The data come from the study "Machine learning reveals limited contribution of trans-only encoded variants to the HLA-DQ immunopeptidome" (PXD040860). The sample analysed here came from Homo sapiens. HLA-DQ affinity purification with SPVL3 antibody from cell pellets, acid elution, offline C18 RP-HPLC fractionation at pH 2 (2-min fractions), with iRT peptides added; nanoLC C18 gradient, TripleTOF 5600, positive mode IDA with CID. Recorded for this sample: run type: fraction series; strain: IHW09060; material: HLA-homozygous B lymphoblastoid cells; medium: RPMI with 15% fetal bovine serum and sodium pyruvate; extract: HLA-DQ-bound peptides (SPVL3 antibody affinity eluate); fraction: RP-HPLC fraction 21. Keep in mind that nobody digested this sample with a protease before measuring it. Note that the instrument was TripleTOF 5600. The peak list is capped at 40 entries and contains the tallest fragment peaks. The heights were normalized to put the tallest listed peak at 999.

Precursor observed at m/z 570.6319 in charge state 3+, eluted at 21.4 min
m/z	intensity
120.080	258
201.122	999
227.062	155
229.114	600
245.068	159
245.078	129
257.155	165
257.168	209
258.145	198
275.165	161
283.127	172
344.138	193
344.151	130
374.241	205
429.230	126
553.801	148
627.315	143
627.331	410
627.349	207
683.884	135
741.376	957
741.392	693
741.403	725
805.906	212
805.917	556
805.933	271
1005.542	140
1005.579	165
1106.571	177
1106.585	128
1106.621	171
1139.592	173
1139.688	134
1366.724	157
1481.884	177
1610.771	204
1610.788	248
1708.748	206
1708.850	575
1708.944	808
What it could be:
* VEDIFTSCKDVVVQK: high, 99%
Modified residues: none | Formula: C75H124N18O25S | Calculated monoisotopic mass: 1708.8706 Da | Matched intensity: 43% | Bond coverage: 8 of 14 | Source protein: 26S proteasome non-ATPase regulatory subunit 2 (PSMD2, Q13200) | Taxon: Homo sapiens | Order not shown by the fragments: S7-V12, Q14-K15
Ion assignments: a_2 201.122; y_13++ 741.392; b_2 229.114; y_11++ 627.331; Imm-F 120.080; y_14 1610.788; y_14++ 805.906; y_3 374.241; y_2-NH3 258.145; y_2 275.165; y_12 1366.724; int. ED-H2O 227.062; y_10++ 553.801; y_9 1005.542; y_12++ 683.884; b_3 344.151; int. ED 245.078; y_10 1106.585